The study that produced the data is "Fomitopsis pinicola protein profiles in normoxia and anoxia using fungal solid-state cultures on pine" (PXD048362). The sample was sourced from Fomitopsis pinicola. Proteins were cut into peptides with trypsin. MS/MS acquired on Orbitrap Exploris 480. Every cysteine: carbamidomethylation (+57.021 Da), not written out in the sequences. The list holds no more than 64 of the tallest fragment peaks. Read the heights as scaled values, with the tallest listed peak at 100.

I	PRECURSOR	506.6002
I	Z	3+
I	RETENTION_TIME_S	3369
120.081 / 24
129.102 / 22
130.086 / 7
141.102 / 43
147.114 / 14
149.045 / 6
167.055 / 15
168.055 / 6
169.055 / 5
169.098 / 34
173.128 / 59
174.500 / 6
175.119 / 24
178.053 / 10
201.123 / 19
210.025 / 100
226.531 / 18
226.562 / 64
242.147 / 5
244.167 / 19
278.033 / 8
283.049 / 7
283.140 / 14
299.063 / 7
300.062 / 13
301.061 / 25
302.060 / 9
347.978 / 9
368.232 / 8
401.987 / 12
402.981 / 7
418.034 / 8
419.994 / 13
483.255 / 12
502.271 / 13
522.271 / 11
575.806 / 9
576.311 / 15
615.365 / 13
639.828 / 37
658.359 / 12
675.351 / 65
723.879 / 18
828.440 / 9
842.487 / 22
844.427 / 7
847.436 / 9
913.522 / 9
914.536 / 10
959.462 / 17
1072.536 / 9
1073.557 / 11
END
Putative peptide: APAQFRPLDFAER
Estimated probability: 0.99
Other contenders: nothing close
Modified residues: none
Formula: C69H104N20O19
Mass error: +0.1 ppm
Intensity explained: 30%
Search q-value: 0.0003
Observed mass: 1516.779 Da
Peak annotations: imm. F at 120.081; a(2) at 141.102; b(2) at 169.098; y(1) at 175.119; y(8) 2+ at 502.271; y(4) at 522.271; y(9) 2+ at 575.806; y(10) 2+ at 639.828; y(11) 2+ at 675.351; y(12) 2+ at 723.879; y(7) at 847.436